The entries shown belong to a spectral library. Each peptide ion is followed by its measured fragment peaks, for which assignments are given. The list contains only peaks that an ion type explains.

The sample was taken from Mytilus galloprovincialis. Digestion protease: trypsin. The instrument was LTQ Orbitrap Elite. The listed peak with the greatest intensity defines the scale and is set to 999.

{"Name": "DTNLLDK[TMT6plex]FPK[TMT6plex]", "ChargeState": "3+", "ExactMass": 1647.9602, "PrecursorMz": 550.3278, "masses": [120.081, 189.087, 199.071, 217.081, 230.170, 303.130, 313.115, 314.099, 331.125, 376.276, 444.209, 473.329, 586.375, 620.362, 620.399, 733.446], "heights": [210, 243, 285, 181, 716, 41, 207, 36, 145, 373, 35, 999, 143, 63, 127, 68], "label": ["immonium F", "a2", "b2-H2O", "b2", "cleaved tag", "a3", "b3-H2O", "b3-NH3", "b3", "y1", "b4", "y2", "int(LDK[TMT6plex])", "int(DK[TMT6plex]F)", "y3", "int(LDK[TMT6plex]F)"]}
Estimated confidence: near certain

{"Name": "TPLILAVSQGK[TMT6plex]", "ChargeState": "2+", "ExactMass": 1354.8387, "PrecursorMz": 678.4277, "masses": [101.071, 171.113, 199.108, 230.170, 312.192, 324.228, 376.275, 397.280, 425.277, 433.298, 538.363, 561.356, 648.388, 747.457, 818.493, 931.580], "heights": [72, 158, 285, 999, 654, 101, 421, 135, 237, 230, 95, 135, 735, 486, 700, 586], "label": ["immonium Q", "a2", "b2", "cleaved tag", "b3", "int(PLI)", "y1", "a4", "b4", "y2", "b5", "y3", "y4", "y5", "y6", "y7"]}
Estimated confidence: near certain

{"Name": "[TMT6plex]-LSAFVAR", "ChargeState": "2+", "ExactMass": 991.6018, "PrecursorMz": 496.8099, "masses": [112.087, 120.081, 158.093, 175.119, 229.129, 230.170, 246.156, 306.145, 315.259, 318.182, 343.254, 345.224, 405.213, 430.286, 473.329, 475.266, 483.315, 492.295, 501.323, 563.333, 620.397, 648.392, 650.361, 747.463], "heights": [57, 642, 231, 834, 240, 999, 106, 248, 179, 42, 235, 44, 37, 228, 163, 51, 71, 53, 779, 86, 262, 946, 380, 143], "label": ["immonium R-NH3", "immonium F", "y1-NH3", "y1", "y2-NH3", "cleaved tag", "y2", "int(SAF)", "a1", "int(AFV)", "b1", "y3", "int(SAFV)", "b2", "a3", "y4-NH3", "b3-H2O", "y4", "b3", "y5", "a4", "b4", "y6", "b5"]}
Estimated confidence: near certain